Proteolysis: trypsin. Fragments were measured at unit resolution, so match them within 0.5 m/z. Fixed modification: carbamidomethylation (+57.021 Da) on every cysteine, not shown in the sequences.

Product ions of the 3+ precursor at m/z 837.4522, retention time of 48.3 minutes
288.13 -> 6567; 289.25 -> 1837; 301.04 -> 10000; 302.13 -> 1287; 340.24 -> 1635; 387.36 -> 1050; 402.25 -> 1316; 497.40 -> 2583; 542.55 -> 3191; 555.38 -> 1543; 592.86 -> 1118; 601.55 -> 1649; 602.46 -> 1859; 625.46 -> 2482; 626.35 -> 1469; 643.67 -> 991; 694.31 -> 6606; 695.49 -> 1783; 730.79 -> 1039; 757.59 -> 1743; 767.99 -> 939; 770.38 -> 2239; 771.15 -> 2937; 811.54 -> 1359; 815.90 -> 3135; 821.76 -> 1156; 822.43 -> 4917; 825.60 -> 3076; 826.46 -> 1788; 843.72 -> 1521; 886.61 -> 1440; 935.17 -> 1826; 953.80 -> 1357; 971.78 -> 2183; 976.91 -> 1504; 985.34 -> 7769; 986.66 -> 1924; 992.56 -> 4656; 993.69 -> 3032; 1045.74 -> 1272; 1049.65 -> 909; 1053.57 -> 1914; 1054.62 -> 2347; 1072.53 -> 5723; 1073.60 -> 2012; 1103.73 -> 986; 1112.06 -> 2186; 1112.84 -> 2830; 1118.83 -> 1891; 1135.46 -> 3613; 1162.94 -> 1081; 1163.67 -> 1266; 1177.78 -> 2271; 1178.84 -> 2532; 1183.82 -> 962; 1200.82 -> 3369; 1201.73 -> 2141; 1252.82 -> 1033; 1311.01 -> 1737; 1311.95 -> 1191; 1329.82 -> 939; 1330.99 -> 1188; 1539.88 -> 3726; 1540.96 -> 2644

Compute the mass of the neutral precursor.
(m/z − 1.00728) × 3 = 2509.335 Da.

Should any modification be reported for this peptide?
No, there is none to report.

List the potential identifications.
1. KIYHTSIKPLEQSYKYNELR - almost certain, 99%

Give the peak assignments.
288.13 (y2) | 542.55 (b4) | 694.31 (y5) | 695.49 (y5 isotope) | 770.38 (y12(2+)) | 822.43 (y6) | 825.60 (y13-H2O(2+) or b7-H2O) | 985.34 (y7 or y16(2+)) | 1053.57 (y17(2+)) | 1054.62 (y8-H2O) | 1072.53 (y8) | 1073.60 (y8 isotope) | 1112.06 (b18(2+)) | 1135.46 (y18(2+)) | 1163.67 (b10-H2O) | 1200.82 (y9) | 1201.73 (y9 isotope) | 1329.82 (y10) | 1539.88 (y12) | 1540.96 (y12 isotope)

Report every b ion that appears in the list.
b4 and b18.

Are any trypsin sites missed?
After K1 and K15; 2 in total.

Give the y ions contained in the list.
y2, y5, y6, y8, y9, y10, y12, y17 and y18.

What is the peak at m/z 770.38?
You are looking at y12(2+) at m/z 770.38, which corresponds to the last 12 residues (PLEQSYKYNELR), charge 2+.